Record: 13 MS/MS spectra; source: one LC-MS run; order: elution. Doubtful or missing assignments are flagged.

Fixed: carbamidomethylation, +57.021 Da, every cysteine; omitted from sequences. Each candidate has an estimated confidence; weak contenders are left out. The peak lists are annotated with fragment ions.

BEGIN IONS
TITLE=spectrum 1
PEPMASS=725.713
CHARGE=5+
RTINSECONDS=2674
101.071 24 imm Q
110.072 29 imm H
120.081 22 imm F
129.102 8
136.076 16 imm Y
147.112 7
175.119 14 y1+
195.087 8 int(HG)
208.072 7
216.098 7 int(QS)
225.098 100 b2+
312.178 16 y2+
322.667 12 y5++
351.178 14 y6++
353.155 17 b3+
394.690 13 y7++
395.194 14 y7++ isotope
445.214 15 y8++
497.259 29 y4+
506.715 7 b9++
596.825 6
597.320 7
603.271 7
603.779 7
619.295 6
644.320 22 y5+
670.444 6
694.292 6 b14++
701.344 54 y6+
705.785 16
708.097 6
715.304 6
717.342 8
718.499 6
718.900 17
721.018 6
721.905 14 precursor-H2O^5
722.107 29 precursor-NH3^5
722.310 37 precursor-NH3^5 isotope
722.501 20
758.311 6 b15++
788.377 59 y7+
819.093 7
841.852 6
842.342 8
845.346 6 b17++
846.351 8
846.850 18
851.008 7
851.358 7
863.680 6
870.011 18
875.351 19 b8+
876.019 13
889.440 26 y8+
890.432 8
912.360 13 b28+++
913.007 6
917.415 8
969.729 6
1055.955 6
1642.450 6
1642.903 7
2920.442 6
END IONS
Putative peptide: SHQSSYGQHGSGSSQSSGYGQHGSSSGQTSGFGQHR with an M+1 precursor
Certainty: very likely
Also possible: none found
Modified residues: none | Theoretical neutral mass: 3622.5191 Da | Explained intensity: 69% | Neutral mass: 3623.529 Da (M+1 peak)

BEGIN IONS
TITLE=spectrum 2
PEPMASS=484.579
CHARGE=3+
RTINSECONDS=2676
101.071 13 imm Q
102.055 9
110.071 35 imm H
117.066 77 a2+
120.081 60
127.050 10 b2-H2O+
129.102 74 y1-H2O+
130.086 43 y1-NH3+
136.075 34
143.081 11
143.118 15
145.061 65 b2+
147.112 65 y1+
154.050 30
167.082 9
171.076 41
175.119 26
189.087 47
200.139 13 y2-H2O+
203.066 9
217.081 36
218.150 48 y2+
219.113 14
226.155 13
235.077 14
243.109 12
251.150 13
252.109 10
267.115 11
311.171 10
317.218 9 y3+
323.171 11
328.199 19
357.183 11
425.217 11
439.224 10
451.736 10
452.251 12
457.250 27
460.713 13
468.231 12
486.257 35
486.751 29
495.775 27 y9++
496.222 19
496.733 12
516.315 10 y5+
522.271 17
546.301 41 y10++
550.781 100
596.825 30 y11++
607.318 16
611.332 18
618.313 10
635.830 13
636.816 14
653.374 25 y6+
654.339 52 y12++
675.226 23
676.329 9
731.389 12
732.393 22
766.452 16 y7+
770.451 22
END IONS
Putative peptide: GSN(+0.98)TTSHLHQAVAK
Certainty: near certain
Also possible: none found
Modified residues: deamidation on N3 | Theoretical neutral mass: 1450.7165 Da | Explained intensity: 41% | Neutral mass: 1450.715 Da

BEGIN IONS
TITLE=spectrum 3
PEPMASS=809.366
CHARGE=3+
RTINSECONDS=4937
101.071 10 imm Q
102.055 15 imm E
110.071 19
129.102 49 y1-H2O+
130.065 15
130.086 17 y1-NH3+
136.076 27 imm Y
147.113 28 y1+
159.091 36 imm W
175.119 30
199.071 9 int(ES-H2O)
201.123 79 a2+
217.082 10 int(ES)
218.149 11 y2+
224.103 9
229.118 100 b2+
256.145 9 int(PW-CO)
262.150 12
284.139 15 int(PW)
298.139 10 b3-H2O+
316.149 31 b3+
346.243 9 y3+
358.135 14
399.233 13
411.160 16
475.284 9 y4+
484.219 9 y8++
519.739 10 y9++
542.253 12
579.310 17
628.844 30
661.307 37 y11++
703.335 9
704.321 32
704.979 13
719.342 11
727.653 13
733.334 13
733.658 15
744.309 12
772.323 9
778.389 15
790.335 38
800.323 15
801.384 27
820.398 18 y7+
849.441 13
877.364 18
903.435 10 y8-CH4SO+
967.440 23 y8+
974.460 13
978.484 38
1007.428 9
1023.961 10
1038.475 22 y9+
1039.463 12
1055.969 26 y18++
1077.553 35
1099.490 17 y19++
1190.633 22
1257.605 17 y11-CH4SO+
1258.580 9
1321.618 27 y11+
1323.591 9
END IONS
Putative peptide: VESPGTYQQDPWAM(+15.99)TDEEKAK
Certainty: near certain
Also possible: none found
Modified residues: oxidation on M14 | Theoretical neutral mass: 2425.0744 Da | Explained intensity: 54% | Neutral mass: 2425.076 Da

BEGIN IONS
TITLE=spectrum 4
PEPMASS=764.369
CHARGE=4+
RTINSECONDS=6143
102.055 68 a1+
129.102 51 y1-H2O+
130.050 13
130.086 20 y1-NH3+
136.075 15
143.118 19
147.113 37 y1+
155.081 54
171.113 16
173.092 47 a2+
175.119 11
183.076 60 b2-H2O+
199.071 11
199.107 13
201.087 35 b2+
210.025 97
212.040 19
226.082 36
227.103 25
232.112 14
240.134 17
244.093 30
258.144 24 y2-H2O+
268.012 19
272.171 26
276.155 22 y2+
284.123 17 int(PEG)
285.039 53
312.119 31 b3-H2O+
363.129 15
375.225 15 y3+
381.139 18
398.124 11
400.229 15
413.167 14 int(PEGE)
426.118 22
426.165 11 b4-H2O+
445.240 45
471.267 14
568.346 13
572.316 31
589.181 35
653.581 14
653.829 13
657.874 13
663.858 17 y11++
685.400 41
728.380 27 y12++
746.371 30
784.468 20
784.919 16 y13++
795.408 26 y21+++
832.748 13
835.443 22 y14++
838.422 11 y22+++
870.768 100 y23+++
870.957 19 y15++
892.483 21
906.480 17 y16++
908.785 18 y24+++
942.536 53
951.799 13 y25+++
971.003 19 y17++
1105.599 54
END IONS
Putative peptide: EAENPEGEEKEAATLEVERPLPMEVEK with an M+1 precursor
Certainty: likely
Also possible: EAEN(+0.98)PEGEEKEAATLEVERPLPMEVEK (long shot)
Neutral mass: 3053.447 Da (M+1 peak)

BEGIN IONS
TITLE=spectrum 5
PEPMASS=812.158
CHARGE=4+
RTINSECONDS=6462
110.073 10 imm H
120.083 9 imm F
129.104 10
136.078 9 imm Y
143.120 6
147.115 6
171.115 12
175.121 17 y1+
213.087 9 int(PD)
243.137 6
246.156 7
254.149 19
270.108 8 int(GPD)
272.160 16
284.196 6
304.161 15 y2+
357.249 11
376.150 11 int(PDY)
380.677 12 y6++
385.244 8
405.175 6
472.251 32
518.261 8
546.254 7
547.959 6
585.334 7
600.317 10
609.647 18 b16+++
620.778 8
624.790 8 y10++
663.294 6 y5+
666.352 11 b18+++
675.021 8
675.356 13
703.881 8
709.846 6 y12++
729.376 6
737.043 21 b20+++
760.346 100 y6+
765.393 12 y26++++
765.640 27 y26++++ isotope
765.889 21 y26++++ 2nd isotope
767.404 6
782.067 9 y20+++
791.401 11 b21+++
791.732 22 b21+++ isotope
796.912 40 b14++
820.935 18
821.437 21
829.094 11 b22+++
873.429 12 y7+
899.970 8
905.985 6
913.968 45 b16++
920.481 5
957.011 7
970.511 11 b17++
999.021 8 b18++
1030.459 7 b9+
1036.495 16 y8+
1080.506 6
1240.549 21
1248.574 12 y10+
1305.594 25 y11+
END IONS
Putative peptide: ADFREPNAEVPRPIPHIGPDYIPTEEER with an M+1 precursor
Certainty: very likely
Also possible: none found
Modified residues: none | Theoretical neutral mass: 3243.5949 Da | Explained intensity: 63% | Neutral mass: 3244.603 Da (M+1 peak)

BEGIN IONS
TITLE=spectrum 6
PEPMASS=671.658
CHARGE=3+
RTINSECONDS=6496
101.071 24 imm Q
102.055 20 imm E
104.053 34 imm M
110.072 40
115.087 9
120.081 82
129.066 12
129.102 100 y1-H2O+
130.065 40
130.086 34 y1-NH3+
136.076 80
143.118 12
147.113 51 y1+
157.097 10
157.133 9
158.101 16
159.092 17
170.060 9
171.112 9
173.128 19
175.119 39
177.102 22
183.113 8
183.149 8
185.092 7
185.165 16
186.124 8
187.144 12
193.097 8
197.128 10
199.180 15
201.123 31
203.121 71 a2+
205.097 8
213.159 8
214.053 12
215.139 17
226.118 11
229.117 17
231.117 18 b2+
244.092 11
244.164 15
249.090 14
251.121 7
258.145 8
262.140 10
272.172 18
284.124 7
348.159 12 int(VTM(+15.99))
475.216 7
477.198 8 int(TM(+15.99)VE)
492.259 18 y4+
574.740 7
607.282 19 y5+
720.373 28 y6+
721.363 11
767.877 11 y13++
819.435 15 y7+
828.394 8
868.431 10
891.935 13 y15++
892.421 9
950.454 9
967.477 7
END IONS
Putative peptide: MVTM(+15.99)VEIDQMVIDGCKK
Certainty: likely
Also possible: MVTMVEIDQM(+15.99)VIDGCKK (long shot)
Neutral mass: 2011.952 Da

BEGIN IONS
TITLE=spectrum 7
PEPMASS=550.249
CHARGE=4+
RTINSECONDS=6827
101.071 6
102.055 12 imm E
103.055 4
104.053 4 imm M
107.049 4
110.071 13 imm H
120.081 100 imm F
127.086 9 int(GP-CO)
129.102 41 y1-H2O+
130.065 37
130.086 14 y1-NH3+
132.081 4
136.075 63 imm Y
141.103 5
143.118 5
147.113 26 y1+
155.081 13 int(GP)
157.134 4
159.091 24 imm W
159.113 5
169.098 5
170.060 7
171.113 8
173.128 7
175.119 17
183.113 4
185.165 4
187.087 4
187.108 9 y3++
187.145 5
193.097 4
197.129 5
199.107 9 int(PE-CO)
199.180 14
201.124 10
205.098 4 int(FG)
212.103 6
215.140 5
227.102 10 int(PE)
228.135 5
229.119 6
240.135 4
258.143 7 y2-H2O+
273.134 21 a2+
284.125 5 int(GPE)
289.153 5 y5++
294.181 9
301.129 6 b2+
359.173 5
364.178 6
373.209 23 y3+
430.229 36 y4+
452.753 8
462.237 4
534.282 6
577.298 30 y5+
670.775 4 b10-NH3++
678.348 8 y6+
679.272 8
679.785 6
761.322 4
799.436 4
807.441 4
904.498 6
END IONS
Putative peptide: NWDDM(+15.99)KHLWDYTFGPEK
Certainty: very likely
Also possible: none found
Modified residues: oxidation on M5 | Theoretical neutral mass: 2196.9575 Da | Explained intensity: 66% | Neutral mass: 2196.967 Da

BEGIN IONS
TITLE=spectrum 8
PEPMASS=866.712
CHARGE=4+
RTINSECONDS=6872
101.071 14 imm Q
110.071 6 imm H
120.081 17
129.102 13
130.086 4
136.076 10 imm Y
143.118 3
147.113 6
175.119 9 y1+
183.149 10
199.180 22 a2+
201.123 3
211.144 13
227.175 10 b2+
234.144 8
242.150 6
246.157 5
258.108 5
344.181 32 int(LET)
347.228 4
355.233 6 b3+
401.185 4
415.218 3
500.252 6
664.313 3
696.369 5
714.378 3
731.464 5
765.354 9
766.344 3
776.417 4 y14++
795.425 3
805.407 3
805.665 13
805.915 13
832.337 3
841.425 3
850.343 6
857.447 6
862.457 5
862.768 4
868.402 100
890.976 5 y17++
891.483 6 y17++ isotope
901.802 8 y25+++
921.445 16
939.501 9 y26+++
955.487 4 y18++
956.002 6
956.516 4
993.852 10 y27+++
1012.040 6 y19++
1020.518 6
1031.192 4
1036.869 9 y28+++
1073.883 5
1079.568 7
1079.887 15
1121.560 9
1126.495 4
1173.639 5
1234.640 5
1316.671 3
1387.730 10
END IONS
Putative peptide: ILQEYITQEGHKLETGAPRPPATVTNAVSWR with an M+1 precursor
Certainty: very likely
Also possible: none found
Modified residues: none | Theoretical neutral mass: 3461.8056 Da | Explained intensity: 30% | Neutral mass: 3462.819 Da (M+1 peak)

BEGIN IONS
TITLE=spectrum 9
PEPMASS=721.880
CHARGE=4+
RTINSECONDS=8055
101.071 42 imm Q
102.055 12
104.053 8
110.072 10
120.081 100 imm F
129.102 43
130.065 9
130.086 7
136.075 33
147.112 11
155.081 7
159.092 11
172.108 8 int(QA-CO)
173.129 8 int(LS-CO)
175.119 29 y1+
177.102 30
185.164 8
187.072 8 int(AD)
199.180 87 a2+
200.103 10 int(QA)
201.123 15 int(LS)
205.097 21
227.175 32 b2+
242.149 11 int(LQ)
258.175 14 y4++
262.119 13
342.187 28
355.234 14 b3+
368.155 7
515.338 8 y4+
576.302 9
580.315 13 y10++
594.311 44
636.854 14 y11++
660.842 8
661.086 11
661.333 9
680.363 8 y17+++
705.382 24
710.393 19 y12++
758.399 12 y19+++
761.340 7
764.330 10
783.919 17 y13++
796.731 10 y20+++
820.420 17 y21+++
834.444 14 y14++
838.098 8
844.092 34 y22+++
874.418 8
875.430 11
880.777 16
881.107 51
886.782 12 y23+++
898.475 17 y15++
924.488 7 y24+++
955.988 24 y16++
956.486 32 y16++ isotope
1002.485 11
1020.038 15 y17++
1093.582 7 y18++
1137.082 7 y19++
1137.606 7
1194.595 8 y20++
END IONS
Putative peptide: LLQAADSFKDQTFFLSQVSQDALRR
Certainty: near certain
Also possible: none found
Modified residues: none | Theoretical neutral mass: 2883.4879 Da | Explained intensity: 58% | Neutral mass: 2883.491 Da

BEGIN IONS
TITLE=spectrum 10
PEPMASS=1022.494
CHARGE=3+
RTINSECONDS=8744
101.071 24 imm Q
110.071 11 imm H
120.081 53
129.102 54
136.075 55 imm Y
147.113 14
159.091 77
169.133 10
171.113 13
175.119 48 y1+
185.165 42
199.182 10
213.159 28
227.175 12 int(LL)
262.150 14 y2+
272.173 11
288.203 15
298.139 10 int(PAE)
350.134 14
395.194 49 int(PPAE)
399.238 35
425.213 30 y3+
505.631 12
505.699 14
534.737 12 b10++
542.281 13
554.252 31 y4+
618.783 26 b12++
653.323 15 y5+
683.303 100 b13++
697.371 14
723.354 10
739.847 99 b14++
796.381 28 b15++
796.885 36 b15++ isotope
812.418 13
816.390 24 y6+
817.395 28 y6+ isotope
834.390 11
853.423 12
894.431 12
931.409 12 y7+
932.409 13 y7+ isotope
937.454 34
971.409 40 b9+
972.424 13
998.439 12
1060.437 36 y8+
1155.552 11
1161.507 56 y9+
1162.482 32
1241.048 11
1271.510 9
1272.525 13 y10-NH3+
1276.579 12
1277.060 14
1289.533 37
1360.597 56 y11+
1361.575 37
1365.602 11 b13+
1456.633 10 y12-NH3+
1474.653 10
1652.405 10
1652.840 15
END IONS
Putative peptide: YGGQEHLDAPPAELLLAQTEDYVEYSR with an M+1 precursor
Certainty: very likely
Also possible: none found
Modified residues: none | Theoretical neutral mass: 3063.4462 Da | Explained intensity: 55% | Neutral mass: 3064.460 Da (M+1 peak)

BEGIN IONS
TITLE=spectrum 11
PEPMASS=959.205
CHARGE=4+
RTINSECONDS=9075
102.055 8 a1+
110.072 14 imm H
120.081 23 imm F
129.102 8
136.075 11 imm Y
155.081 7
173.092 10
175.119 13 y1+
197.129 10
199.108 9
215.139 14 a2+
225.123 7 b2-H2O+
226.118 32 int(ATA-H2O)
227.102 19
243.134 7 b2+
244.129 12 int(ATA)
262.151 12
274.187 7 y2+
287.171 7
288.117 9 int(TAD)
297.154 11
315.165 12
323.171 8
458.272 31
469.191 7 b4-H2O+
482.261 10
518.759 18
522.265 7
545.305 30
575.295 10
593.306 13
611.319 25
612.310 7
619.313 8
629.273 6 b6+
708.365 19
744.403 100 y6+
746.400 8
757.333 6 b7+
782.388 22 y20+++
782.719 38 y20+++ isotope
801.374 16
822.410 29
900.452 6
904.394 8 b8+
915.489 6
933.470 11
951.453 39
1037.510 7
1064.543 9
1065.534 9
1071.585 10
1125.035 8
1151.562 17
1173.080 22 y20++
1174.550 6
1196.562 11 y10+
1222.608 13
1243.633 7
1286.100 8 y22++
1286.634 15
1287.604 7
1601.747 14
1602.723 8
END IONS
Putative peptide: EIEDAAQFATADPEPPLEELGYHIYSSDPPFEVR with an M+1 precursor
Certainty: very likely
Also possible: none found
Modified residues: none | Theoretical neutral mass: 3831.7792 Da | Explained intensity: 42% | Neutral mass: 3832.791 Da (M+1 peak)

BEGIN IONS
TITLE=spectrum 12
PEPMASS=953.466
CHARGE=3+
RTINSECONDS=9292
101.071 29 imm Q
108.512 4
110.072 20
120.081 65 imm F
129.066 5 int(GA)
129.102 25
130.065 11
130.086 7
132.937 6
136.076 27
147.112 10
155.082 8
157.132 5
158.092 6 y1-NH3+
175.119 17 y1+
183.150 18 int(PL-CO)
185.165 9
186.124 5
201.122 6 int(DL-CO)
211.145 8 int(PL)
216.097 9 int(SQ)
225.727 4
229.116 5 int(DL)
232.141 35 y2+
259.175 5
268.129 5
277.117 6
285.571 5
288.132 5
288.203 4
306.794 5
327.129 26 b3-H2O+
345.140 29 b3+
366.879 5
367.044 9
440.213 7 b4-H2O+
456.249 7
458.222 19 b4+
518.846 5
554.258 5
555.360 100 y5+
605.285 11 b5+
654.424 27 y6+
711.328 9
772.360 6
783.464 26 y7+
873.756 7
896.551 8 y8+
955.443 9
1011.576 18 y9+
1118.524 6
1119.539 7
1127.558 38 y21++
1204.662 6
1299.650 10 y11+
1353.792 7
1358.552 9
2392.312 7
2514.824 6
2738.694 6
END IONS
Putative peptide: ESQIFPPTTGGAELMCQDLEVPLLGR
Certainty: very likely
Also possible: none found
Modified residues: only the fixed ones | Theoretical neutral mass: 2857.3990 Da | Explained intensity: 64% | Neutral mass: 2857.376 Da

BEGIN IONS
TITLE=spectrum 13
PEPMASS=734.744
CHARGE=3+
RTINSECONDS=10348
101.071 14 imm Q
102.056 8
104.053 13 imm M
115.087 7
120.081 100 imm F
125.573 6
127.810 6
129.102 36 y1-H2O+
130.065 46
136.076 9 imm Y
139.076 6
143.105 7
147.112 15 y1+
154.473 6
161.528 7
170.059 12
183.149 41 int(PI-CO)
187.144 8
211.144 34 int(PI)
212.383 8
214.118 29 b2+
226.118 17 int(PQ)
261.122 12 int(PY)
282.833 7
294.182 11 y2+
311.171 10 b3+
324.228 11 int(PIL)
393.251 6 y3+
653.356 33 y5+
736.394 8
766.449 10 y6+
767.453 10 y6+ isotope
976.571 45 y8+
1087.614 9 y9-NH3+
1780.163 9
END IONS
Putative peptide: VNPILGPQMFQPILPYVFK with an M+1 precursor
Certainty: very likely
Also possible: none found
Modified residues: none | Theoretical neutral mass: 2200.2119 Da | Explained intensity: 75% | Neutral mass: 2201.210 Da (M+1 peak)

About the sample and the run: The biological material was derived from Homo sapiens. Sample conditions: strain: primary erythroid progenitor (CFU-E) cells; material: whole cell lysate; clinical group: healthy donor; treatment: unstimulated, growth factor deprived; method: label-free LC-MS/MS, Q Exactive. Peptides were generated by digestion with trypsin. The fragments were produced by HCD.